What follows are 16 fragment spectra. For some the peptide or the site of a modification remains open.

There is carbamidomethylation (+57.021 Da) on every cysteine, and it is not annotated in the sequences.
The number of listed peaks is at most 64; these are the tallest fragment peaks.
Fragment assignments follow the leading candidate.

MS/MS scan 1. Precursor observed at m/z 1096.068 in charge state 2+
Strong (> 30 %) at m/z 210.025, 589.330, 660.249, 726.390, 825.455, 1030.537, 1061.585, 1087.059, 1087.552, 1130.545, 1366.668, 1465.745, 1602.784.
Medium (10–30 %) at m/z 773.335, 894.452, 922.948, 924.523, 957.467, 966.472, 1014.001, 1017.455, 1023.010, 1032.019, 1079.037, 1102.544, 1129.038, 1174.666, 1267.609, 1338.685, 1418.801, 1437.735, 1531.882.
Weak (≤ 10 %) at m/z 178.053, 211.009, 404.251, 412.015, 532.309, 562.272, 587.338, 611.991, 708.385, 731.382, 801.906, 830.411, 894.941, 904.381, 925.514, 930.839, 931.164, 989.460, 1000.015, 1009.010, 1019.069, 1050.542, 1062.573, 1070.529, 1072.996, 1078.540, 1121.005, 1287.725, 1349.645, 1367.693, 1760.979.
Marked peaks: y4 = 404.251 | y5 = 532.309 | y6 = 589.330 | y7 = 726.390 | y8 = 825.455 | y9 = 924.523 | y10 = 1061.585 | y11 = 1174.666 | y13 = 1418.801 | y14 = 1531.882 | y16 = 1760.979 | b5 = 660.249 | b6 = 773.335 | b7 = 904.381 | b8 = 1017.455 | b9 = 1130.545 | b10 = 1267.609 | b11 = 1366.668 | b12 = 1465.745 | b13 = 1602.784 | b13(2+) = 801.906 | b14(2+) = 830.411 | b15(2+) = 894.452 | b16(2+) = 922.948 | b17(2+) = 966.472 | b18(2+) = 1023.010 | y7-H2O = 708.385 | y18-NH3(2+) = 1030.537 | b11-NH3 = 1349.645 | b17-H2O(2+) = 957.467 | b18-H2O(2+) = 1014.001 | a8 = 989.460 | a9 = 1102.544 | a11 = 1338.685 | a12 = 1437.735 | parent-H2O(2+) = 1087.059 | parent-NH3(2+) = 1087.552 | b15(2+)+i = 894.941 | y9+i = 925.514 | y10+i = 1062.573 | b11+i = 1367.693
Peptide: NCRNDIMLIHVVHGQGSIK (prob. 99%)
Backbone bonds with an ion: 15 of 18

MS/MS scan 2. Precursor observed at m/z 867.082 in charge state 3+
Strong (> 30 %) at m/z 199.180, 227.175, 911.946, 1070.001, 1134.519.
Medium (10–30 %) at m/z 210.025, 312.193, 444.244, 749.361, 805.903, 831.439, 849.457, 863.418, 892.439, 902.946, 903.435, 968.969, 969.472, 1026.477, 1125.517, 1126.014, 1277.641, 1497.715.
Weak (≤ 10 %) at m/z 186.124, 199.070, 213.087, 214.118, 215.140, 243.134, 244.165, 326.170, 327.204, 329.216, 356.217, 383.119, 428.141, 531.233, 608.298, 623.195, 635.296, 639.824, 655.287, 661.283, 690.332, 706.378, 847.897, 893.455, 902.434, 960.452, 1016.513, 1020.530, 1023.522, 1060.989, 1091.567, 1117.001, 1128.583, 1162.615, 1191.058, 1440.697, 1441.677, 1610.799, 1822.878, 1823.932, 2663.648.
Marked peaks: -
Peptide: not identified

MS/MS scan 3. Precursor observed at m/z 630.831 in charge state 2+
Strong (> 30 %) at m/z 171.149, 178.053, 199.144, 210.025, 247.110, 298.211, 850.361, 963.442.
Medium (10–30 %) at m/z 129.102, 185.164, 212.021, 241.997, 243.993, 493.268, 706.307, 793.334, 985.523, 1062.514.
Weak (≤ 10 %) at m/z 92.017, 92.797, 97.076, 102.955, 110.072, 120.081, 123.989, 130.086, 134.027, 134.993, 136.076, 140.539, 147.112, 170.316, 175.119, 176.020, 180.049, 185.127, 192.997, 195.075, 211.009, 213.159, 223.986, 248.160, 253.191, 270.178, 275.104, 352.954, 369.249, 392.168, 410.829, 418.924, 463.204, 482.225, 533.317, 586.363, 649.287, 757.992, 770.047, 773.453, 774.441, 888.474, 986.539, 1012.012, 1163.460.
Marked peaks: y1 = 175.119 | y3 = 392.168 | y4 = 463.204 | y5 = 649.287 | y6 = 706.307 | y7 = 793.334 | y8 = 850.361 | y9 = 963.442 | y9(2+) = 482.225 | y10 = 1062.514 | b2 = 199.144 | b3 = 298.211 | a2 = 171.149 | internal VL-CO = 185.164 | internal VL = 213.159 | internal VLG = 270.178 | internal VVLG = 369.249
Peptide: VVVLGSGWAGCR (prob. 99%)
Backbone bonds with an ion: 9 of 11

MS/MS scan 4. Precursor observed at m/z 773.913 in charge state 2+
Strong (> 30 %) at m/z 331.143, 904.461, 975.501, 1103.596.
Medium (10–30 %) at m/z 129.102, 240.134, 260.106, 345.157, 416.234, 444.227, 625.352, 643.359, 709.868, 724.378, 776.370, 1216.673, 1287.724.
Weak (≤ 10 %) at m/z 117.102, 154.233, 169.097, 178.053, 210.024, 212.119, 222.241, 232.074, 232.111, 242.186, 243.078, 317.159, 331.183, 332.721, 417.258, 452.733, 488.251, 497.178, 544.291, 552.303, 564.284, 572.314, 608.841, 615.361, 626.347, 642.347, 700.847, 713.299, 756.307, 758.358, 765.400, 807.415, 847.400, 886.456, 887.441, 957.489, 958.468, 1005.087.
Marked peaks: y3 = 417.258 | y7 = 807.415 | y8 = 904.461 | y8(2+) = 452.733 | y9 = 975.501 | y9(2+) = 488.251 | y10 = 1103.596 | y10(2+) = 552.303 | y11 = 1216.673 | y11(2+) = 608.841 | y12 = 1287.724 | y13(2+) = 724.378 | b2 = 260.106 | b3 = 331.143 | b4 = 444.227 | b5 = 572.314 | b6 = 643.359 | b13(2+) = 700.847 | y1-H2O = 129.102 | y8-H2O = 886.456 | y8-NH3 = 887.441 | y9-H2O = 957.489 | y9-NH3 = 958.468 | b6-H2O = 625.352 | a2 = 232.111 | a4 = 416.234 | a6 = 615.361 | parent-NH3(2+) = 765.400 | internal AP = 169.097 | internal CA = 232.074 | internal IK = 242.186 | internal CAI = 345.157 | b6-H2O+i = 626.347
Peptide: VCAIKAPGFGENRK (prob. 99%)
Backbone bonds with an ion: 9 of 13

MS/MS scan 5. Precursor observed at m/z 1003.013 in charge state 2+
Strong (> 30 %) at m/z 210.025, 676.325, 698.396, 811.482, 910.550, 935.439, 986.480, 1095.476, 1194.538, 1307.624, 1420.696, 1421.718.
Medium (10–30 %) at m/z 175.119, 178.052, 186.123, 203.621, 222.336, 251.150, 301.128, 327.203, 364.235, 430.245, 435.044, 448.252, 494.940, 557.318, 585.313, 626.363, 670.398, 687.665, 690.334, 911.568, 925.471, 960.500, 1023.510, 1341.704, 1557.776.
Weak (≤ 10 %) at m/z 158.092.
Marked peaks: y1 = 175.119 | y5 = 676.325 | y8 = 935.439 | y9 = 1095.476 | y10 = 1194.538 | y11 = 1307.624 | y12 = 1420.696 | y13 = 1557.776 | b4 = 448.252 | b5 = 585.313 | b6 = 698.396 | b7 = 811.482 | b8 = 910.550 | y1-NH3 = 158.092 | b4-H2O = 430.245 | a5 = 557.318 | a6 = 670.398 | internal GK = 186.123 | internal HL = 251.150 | internal YH = 301.128 | internal HLL = 364.235 | b8+i = 911.568 | y12+i = 1421.718
Peptide: VGKYHLLVCGTTPCMIR (prob. 99%)
Backbone bonds with an ion: 8 of 16

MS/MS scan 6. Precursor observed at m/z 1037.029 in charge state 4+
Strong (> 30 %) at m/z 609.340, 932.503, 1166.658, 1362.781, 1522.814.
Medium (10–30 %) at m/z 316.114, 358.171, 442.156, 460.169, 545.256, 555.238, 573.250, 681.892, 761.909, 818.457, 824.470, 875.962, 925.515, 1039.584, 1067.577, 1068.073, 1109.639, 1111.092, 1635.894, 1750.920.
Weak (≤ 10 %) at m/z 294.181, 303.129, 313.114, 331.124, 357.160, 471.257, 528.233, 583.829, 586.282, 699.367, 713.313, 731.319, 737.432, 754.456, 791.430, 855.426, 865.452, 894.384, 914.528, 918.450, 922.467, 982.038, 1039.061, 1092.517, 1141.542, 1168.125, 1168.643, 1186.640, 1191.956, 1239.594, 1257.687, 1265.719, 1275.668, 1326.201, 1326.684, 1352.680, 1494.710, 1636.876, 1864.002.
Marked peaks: y2 = 294.181 | y5 = 609.340 | y6 = 737.432 | y7 = 824.470 | y8 = 925.515 | y10 = 1109.639 | y11 = 1166.658 | y11(2+) = 583.829 | y12 = 1265.719 | y13 = 1362.781 | y13(2+) = 681.892 | y14 = 1522.814 | y14(2+) = 761.909 | y15 = 1635.894 | y15(2+) = 818.457 | y16 = 1750.920 | y16(2+) = 875.962 | y17 = 1864.002 | y17(2+) = 932.503 | y18(2+) = 982.038 | y19(2+) = 1039.061 | y20(2+) = 1067.577 | y21(2+) = 1111.092 | y24(2+) = 1275.668 | y25(2+) = 1326.201 | b4 = 331.124 | b5 = 460.169 | b6 = 573.250 | b8 = 731.319 | b9 = 894.384 | b14 = 1494.710 | b22(2+) = 1141.542 | b4-H2O = 313.114 | b5-H2O = 442.156 | b6-H2O = 555.238 | b8-H2O = 713.313 | a4 = 303.129 | a6 = 545.256 | internal GEE = 316.114 | internal CPV = 357.160 | internal SGNV = 358.171 | y20(2+)+i = 1068.073 | y25(2+)+i = 1326.684 | y15+i = 1636.876
Peptide: GSGEEIGTYVEKLMTSELSGNVIDICPVGALTSKPFAFK (prob. 99%)
Backbone bonds with an ion: 24 of 38

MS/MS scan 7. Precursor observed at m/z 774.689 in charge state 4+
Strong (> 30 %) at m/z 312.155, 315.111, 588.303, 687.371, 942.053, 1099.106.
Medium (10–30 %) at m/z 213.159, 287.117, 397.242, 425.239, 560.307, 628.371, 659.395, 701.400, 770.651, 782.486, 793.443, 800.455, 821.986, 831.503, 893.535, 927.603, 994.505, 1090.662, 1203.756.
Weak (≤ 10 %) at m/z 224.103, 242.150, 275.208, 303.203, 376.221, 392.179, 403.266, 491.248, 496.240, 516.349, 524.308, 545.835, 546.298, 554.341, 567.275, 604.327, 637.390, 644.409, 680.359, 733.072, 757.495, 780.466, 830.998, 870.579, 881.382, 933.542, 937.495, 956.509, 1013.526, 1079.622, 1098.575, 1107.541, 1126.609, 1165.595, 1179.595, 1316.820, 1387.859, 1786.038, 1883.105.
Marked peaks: y2 = 275.208 | y3 = 403.266 | y4 = 516.349 | y5 = 644.409 | y6 = 757.495 | y7 = 870.579 | y8 = 927.603 | y9 = 1090.662 | y9(2+) = 545.835 | y10 = 1203.756 | y11 = 1316.820 | y12 = 1387.859 | y16 = 1786.038 | y16(2+) = 893.535 | y17 = 1883.105 | y17(2+) = 942.053 | y17(3+) = 628.371 | y20(2+) = 1099.106 | y20(3+) = 733.072 | b2 = 213.159 | b5 = 524.308 | b6 = 637.390 | b7 = 800.455 | y17-NH3(2+) = 933.542 | internal LQ = 242.150 | internal PVD = 312.155 | internal PGC = 315.111 | internal IYV = 376.221 | internal DIY = 392.179 | internal PVDI = 425.239 | internal VDIY = 491.248 | internal PPTAE = 496.240 | internal PPTAEA = 567.275 | internal PVDIY = 588.303 | internal PVDIYV = 687.371
Peptide: IVPVDIYVPGCPPTAEALLYGLLQLQKK (prob. 99%)
Backbone bonds with an ion: 18 of 27

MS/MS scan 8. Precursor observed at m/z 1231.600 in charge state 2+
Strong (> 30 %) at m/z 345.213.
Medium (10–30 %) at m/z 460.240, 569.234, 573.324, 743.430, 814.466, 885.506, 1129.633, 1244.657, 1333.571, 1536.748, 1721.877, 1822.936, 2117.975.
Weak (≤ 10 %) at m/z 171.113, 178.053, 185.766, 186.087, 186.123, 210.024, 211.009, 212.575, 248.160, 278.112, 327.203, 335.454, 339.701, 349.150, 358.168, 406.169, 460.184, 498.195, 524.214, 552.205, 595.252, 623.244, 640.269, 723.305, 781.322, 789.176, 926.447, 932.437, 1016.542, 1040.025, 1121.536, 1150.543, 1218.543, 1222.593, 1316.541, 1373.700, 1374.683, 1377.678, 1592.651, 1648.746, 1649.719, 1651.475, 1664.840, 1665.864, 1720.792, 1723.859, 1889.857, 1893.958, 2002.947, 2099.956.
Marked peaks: -
Peptide: unknown

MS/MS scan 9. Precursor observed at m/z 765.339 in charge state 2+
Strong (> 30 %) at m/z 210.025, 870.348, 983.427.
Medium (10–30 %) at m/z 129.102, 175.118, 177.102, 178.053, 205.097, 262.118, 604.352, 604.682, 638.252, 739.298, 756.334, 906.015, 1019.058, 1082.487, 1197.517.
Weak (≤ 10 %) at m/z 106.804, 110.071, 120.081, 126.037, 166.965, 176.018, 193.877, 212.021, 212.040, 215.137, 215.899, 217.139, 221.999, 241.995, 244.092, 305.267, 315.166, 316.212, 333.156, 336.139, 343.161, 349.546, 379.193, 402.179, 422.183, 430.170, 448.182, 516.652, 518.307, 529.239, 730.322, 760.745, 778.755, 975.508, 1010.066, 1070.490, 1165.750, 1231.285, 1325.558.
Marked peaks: y1 = 175.118 | y3 = 422.183 | y5 = 638.252 | y6 = 739.298 | y7 = 870.348 | y8 = 983.427 | y9 = 1082.487 | y10 = 1197.517 | y12 = 1325.558 | b2 = 205.097 | b3 = 262.118 | b4 = 333.156 | b5 = 448.182 | b5-H2O = 430.170 | b6-H2O = 529.239 | a2 = 177.102 | parent-H2O(2+) = 756.334 | internal GAD = 244.092 | internal GADV = 343.161 | immonium F = 120.081
Peptide: GFGADVIMTSESCR (prob. 99%)
Backbone bonds with an ion: 10 of 13

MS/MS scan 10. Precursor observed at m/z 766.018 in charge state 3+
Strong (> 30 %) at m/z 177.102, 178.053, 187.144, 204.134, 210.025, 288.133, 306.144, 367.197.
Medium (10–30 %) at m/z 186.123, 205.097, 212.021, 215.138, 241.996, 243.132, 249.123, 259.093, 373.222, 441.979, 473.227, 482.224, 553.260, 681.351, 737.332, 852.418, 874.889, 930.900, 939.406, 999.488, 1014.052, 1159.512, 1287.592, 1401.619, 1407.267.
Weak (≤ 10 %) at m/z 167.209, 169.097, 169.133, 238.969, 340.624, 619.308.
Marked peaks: y2 = 204.134 | y3 = 367.197 | y4 = 482.224 | y5 = 553.260 | y6 = 681.351 | y8 = 852.418 | y9 = 999.488 | y10 = 1159.512 | y12 = 1401.619 | y15(2+) = 874.889 | y16(2+) = 939.406 | b2 = 205.097 | b3 = 306.144 | y2-H2O = 186.123 | y16-NH3(2+) = 930.900 | b3-H2O = 288.133 | a2 = 177.102 | internal TL-CO = 187.144 | internal TL = 215.138 | internal LE = 243.132 | internal FT = 249.123 | internal EE = 259.093 | internal TLEE = 473.227
Peptide: GFTLEEFANQCFGNKADYGK (prob. 99%)
Backbone bonds with an ion: 13 of 19

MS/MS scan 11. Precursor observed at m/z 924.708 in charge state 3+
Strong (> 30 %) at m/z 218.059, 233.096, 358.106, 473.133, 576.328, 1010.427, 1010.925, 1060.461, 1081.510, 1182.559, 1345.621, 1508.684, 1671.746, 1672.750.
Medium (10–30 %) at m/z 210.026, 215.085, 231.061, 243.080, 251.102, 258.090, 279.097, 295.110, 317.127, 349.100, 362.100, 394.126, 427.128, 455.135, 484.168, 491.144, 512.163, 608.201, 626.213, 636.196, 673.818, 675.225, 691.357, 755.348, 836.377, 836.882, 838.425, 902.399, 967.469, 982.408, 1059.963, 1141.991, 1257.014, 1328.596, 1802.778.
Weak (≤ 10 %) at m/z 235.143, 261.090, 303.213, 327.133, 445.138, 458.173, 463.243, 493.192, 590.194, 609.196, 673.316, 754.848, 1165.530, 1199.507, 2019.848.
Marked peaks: y2 = 303.213 | y3 = 463.243 | y4 = 576.328 | y5 = 691.357 | y6 = 838.425 | y7 = 967.469 | y8 = 1081.510 | y9 = 1182.559 | y10 = 1345.621 | y10(2+) = 673.316 | y11 = 1508.684 | y11(2+) = 754.848 | y12 = 1671.746 | y12(2+) = 836.377 | y13 = 1802.778 | y15 = 2019.848 | y15(2+) = 1010.427 | y16(2+) = 1059.963 | b2 = 261.090 | b4 = 491.144 | y9-NH3 = 1165.530 | y10-NH3 = 1328.596 | b2-H2O = 243.080 | b3-H2O = 358.106 | b4-H2O = 473.133 | b5-H2O = 636.196 | a2 = 233.096 | internal GC = 218.059 | internal DD = 231.061 | internal DY-CO = 251.102 | internal DY = 279.097 | internal MY = 295.110 | internal VGC = 317.127 | internal YY = 327.133 | internal GCM = 349.100 | internal MDD = 362.100 | internal DDY = 394.126 | internal CMY = 455.135 | internal MYY = 458.173 | internal DDYV = 493.192 | internal GCMY = 512.163 | y11(2+)+i = 755.348 | y12(2+)+i = 836.882 | y15(2+)+i = 1010.925 | y16(2+)+i = 1060.461 | y12+i = 1672.750
Peptide: EMDDYVGCMYYYTNEFDLCRK (prob. 99%)
Backbone bonds with an ion: 16 of 20

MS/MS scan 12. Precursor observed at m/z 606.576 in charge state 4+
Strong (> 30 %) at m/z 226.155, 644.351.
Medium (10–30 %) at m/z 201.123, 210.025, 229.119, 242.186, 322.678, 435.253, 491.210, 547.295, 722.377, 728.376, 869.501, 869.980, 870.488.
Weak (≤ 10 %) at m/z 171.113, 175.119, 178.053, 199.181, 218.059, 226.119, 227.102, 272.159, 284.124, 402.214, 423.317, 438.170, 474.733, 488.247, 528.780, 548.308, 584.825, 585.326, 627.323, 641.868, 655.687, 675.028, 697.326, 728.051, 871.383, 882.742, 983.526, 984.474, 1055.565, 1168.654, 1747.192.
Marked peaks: -
Peptide: unassigned

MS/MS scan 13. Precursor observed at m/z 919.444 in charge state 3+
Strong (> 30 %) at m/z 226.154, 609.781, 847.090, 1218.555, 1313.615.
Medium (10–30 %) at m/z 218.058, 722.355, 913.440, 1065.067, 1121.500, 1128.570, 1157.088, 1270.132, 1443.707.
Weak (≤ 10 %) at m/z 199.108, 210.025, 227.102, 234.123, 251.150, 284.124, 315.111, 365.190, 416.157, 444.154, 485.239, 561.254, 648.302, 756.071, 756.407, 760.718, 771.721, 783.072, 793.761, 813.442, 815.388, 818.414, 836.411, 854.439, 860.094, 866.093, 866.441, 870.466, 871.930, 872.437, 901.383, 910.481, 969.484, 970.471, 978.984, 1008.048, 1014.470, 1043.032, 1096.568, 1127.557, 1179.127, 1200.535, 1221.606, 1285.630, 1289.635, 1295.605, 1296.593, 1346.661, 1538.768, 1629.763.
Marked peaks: y9 = 1121.500 | y9(2+) = 561.254 | y10 = 1218.555 | y10(2+) = 609.781 | y11 = 1346.661 | y12 = 1443.707 | y12(2+) = 722.355 | y14 = 1629.763 | y14(2+) = 815.388 | y15(2+) = 871.930 | y17(2+) = 978.984 | y18(2+) = 1043.032 | y20(2+) = 1128.570 | y21(2+) = 1157.088 | y22(2+) = 1221.606 | y23(2+) = 1270.132 | y23(3+) = 847.090 | y24(3+) = 866.093 | b2 = 218.058 | b3 = 315.111 | b4 = 444.154 | b9 = 901.383 | b10 = 1014.470 | b11 = 1127.557 | b13 = 1313.615 | b15 = 1538.768 | b16(2+) = 818.414 | b24(2+) = 1289.635 | y10-H2O = 1200.535 | y17-NH3(2+) = 970.471 | b13-H2O = 1295.605 | b13-NH3 = 1296.593 | b13-H2O(2+) = 648.302 | a4 = 416.157 | a13 = 1285.630 | parent-H2O(3+) = 913.440 | internal PE-CO = 199.108 | internal PK = 226.154 | internal PE = 227.102 | internal GPE = 284.124 | y24(3+)+i = 866.441 | y15(2+)+i = 872.437
Peptide: CGPEGGNKTLLGEPKPPQFRDLDAC (prob. 99%)
Backbone bonds with an ion: 15 of 24

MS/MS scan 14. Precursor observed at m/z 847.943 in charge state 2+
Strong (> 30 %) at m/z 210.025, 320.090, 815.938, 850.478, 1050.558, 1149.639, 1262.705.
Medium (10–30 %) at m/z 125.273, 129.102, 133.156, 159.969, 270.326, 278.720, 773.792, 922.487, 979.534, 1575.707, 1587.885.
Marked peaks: -
Peptide: unknown

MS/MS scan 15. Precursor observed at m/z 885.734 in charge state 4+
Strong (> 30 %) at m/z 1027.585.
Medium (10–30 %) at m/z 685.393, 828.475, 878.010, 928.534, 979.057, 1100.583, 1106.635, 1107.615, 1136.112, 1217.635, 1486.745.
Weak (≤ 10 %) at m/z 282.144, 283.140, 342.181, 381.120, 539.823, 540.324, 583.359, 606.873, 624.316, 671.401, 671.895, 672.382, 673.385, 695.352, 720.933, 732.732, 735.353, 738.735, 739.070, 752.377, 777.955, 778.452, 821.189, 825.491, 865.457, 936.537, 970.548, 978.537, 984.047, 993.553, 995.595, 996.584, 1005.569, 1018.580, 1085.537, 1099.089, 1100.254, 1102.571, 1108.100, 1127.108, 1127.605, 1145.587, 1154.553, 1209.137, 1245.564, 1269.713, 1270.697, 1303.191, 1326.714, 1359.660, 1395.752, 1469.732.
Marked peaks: y11(2+) = 606.873 | y12(2+) = 671.401 | y13(2+) = 720.933 | y14(2+) = 777.955 | y15(2+) = 828.475 | y16(2+) = 878.010 | y17(2+) = 928.534 | y18(2+) = 979.057 | y19(2+) = 1027.585 | y19(3+) = 685.393 | y20(2+) = 1107.615 | y20(3+) = 738.735 | y21(2+) = 1136.112 | y22(2+) = 1217.635 | y31(3+) = 1100.254 | b5 = 583.359 | b9 = 936.537 | b10 = 993.553 | b11 = 1106.635 | b12 = 1269.713 | b13 = 1326.714 | b14 = 1486.745 | y7-NH3 = 825.491 | y9-NH3 = 995.595 | y18-NH3(2+) = 970.548 | y19-H2O(2+) = 1018.580 | y20-NH3(2+) = 1099.089 | y21-H2O(2+) = 1127.108 | y21-NH3(2+) = 1127.605 | y22-NH3(2+) = 1209.137 | b14-NH3 = 1469.732 | b14-NH3(2+) = 735.353 | internal PAN = 283.140 | internal PPF = 342.181 | internal YGC = 381.120 | internal PPFPAN = 624.316 | y12(2+)+i = 671.895 | y20(3+)+i = 739.070 | y14(2+)+i = 778.452 | y9-NH3+i = 996.584 | y31(3+)+i = 1100.583 | y20(2+)+i = 1108.100 | b12+i = 1270.697
Peptide: LKPPFPANAGLYGCPTTVTNVETVAVSPTILRR (prob. 99%)
Backbone bonds with an ion: 16 of 32

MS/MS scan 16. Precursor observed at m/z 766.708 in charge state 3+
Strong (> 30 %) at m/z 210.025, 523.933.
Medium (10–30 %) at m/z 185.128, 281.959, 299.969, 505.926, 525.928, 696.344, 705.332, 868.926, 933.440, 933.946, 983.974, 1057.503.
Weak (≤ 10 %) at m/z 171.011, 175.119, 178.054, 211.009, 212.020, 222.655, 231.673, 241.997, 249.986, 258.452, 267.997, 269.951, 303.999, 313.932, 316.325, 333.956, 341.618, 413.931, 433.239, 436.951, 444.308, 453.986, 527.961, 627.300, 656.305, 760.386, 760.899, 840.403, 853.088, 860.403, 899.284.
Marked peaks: -
Peptide: unknown

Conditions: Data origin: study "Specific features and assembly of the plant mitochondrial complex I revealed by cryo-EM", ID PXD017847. Species of origin: Brassica oleracea var. botrytis. Purified mitochondrial complex I fraction, trypsin digestion, nanoLC-ESI-MS/MS on a Q Exactive Plus, searched against Arabidopsis TAIR10 and Brassica UniProtKB databases, label-free quantification.